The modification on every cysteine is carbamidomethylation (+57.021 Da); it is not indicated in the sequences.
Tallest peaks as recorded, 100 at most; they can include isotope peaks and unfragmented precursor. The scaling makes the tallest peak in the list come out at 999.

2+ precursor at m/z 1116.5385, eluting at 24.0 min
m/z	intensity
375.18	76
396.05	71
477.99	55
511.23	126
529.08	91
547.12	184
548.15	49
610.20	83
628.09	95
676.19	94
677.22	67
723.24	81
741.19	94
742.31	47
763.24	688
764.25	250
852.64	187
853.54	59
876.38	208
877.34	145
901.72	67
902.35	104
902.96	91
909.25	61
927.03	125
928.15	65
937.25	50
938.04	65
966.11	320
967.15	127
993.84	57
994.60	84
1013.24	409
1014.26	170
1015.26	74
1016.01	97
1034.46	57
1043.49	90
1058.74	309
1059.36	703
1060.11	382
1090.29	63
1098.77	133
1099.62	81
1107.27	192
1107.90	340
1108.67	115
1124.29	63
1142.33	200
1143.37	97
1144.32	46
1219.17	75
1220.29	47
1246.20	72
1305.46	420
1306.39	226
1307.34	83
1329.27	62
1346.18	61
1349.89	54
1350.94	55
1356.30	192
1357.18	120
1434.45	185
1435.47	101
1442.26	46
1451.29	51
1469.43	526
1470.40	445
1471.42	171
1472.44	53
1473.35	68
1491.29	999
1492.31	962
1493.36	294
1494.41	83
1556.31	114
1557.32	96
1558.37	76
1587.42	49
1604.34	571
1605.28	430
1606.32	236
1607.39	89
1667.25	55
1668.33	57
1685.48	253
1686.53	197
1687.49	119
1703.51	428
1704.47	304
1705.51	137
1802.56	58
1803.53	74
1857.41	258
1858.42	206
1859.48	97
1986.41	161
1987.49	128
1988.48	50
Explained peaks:
ion	m/z
y3 +EVK	375.18
y5 +GD	547.12
y6 +E	676.19
y7 +S	763.24
y8 +I	876.38
y9 +H	1013.24
y10 +E	1142.33
y11 +Y	1305.46
y12 +E	1434.45
y13 +G	1491.29
y14 +L	1604.34
y15 +V	1703.51
y16 +V	1802.56
y16²⁺	901.72
y17²⁺ +A	937.25
y18²⁺ +G	966.11
y20²⁺ +SV	1059.36
b6	529.08
b7 +V	628.09
b8 +L	741.19
b10 +GE	927.03
b11 +Y	1090.29
b12 +E	1219.17
b13 +H	1356.30
b14 +I	1469.43
b15 +S	1556.31
b16 +E	1685.48
b18 +GD	1857.41
b19 +E	1986.41
b19²⁺	993.84
b20²⁺ +V	1043.49
y10-H2O	1124.29
y13-H2O	1473.35
y14-NH3	1587.42
b7-H2O	610.20
b8-H2O	723.24
b10-H2O	909.25
b14-H2O	1451.29
parent-H2O²⁺	1107.27
y5 13C	548.15
b8 13C	742.31
y7 13C	764.25
y8 13C	877.34
b10 13C	928.15
y9 13C	1014.26
y10 13C	1143.37
b12 13C	1220.29
y11 13C	1306.39
b13 13C	1357.18
y12 13C	1435.47
b14 13C	1470.40
y13 13C	1492.31
b15 13C	1557.32
y14 13C	1605.28
b16 13C	1686.53
y15 13C	1704.47
y16 13C	1803.53
b18 13C	1858.42
b19 13C	1987.49
Putative IDs:
  DSVGAVVLGEYEHISEGDEVK (confidence 99%)
Calculated mass: 2231.0594 Da
Bonds covered: 18 of 20
Measured neutral mass: 2231.062 Da
Residues the ladder does not order: S2-V3, G17-D18

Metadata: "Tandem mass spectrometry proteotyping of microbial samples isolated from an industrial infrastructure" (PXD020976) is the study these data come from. The digesting enzyme was trypsin. Acquisition instrument: LTQ Orbitrap. Fragment m/z values are accurate only to about 0.5.